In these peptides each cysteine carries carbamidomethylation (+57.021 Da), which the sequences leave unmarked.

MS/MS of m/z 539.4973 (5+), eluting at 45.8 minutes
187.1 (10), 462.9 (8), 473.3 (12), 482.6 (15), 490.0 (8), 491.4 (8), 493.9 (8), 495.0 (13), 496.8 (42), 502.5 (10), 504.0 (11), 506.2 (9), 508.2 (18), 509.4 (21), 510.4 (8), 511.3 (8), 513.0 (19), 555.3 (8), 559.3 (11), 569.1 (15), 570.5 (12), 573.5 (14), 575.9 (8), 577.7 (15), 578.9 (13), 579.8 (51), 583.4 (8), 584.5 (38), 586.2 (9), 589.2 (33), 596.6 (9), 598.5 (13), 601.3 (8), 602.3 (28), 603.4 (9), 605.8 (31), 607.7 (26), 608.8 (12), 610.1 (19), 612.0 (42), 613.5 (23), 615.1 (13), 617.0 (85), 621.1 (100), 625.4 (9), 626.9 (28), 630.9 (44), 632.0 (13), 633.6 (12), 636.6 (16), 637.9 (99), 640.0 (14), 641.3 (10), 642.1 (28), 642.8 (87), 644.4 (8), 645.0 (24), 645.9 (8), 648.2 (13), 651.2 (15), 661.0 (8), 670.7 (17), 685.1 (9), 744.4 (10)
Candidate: DVQVQLTRRRPGQSNLTTPRNEK
ID confidence: 90%
Modified residues: none
Monoisotopic mass: 2692.4481 Da
Mass error: +0.7 ppm
Share of listed intensity explained: 4%
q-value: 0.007
Organism: Schizosaccharomyces pombe
Residues whose order the peaks leave open: D1-R10, P11-G12, Q13-T17, T18-K23
Annotation: y6 744.4, y11++ 644.4, b10++ 626.9, a2 187.1

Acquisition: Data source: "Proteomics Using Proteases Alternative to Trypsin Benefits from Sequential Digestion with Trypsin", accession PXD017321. Material from Schizosaccharomyces pombe OY26 was analysed. The study compares proteases alternative to trypsin (elastase, AspN, GluC, chymotrypsin, proteinase K), alone or in sequential digestion with trypsin, for protein identification and sequence coverage in fission yeast whole cell lysates. The runs deposited here are replicate digests of one lysate with AspN or GluC. Conditions of this sample: strain: oy26; material: whole cell lysate; extract: in-gel digest with AspN. Proteolysis: Asp-N. The mass spectrometer used was LTQ Orbitrap Elite, with CID as the fragmentation method. Fragment m/z values are accurate only to about 0.5.